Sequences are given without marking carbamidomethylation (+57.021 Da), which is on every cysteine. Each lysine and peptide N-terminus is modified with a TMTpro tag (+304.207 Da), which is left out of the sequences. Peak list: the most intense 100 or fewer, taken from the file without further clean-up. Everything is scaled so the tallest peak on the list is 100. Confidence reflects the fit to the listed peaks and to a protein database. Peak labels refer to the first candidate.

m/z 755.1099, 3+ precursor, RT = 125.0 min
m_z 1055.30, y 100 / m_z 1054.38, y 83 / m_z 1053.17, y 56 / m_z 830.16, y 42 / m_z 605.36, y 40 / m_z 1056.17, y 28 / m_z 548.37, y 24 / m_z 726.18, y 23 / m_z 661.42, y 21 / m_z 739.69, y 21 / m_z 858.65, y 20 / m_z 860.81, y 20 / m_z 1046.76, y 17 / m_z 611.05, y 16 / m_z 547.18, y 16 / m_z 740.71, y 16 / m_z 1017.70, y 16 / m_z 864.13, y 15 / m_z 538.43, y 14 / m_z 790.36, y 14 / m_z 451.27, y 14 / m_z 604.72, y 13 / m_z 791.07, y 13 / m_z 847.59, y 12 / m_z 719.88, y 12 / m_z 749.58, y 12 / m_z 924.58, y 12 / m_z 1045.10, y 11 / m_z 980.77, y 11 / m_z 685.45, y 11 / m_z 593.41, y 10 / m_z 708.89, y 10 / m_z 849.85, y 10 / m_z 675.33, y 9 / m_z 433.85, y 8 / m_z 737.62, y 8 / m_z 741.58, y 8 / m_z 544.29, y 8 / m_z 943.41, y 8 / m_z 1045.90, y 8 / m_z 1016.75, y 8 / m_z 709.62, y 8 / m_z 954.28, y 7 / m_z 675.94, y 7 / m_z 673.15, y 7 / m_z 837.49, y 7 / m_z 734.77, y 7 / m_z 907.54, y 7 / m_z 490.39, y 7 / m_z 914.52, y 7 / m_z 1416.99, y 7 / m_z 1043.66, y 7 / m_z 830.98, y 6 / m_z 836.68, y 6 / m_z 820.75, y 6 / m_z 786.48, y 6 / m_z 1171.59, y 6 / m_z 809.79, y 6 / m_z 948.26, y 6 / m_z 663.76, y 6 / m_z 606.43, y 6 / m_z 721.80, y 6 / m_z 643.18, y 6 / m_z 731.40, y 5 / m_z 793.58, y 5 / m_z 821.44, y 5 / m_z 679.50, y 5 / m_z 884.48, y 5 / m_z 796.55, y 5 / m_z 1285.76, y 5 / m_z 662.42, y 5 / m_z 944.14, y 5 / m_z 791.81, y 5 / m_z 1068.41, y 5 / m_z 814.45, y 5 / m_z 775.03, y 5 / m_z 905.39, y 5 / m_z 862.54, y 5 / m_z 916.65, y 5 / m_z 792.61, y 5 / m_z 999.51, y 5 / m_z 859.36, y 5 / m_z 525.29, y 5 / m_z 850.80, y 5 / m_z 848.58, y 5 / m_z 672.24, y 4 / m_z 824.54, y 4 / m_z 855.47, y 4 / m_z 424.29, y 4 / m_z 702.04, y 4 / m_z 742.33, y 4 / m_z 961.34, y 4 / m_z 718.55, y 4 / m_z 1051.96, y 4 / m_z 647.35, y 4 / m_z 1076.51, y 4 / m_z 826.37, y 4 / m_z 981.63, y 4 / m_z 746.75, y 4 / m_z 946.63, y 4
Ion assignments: 544.29 (y(4)) | 786.48 (y(6) +LE) | 914.52 (y(7) +Q) | 1043.66 (y(8) +E) | 1171.59 (y(9) +Q) | 737.62 (b(1) +K) | 433.85 (b(2)²⁺ +E) | 547.18 (b(4)²⁺ +LL) | 611.05 (b(5)²⁺ +Q) | 675.33 (b(6)²⁺ +E) | 739.69 (b(7)²⁺ +Q) | 860.81 (b(9)²⁺ +LE) | 924.58 (b(10)²⁺ +Q) | 1045.10 (b(12)²⁺ +LQ) | 709.62 (a(1))
What it could be:
  KELLQEQLEQLQR [high, 99%]
Chemical formula: C87[13C]14H173N23[15N]4O30 | Theoretical neutral mass: 2262.3193 Da | Mass error: -5.0 ppm | Share of listed intensity explained: 14% | Protein: NF-kappa-B essential modulator (IKBKG, Q9Y6K9) | Residues: 326-338 | Precursor neutral mass: 2262.308 Da | Stretches of unproven order: L8-E9, L11-Q12

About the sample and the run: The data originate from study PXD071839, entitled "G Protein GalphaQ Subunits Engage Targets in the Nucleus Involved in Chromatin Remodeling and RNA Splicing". In terms of species, the sample is from Homo sapiens. Sample conditions: strain: HEK293A; material: cells; extract: streptavidin pulldown of biotinylated proteins; multiplexed conditions: Galphaq(Q209L)-TurboID, Galphaq(wild type)-TurboID, TurboID-CaaX control. The sample was digested using trypsin. The instrument was Orbitrap Fusion, and the fragmentation method was CID. Low-resolution MS/MS; allow 0.5 m/z on fragment masses.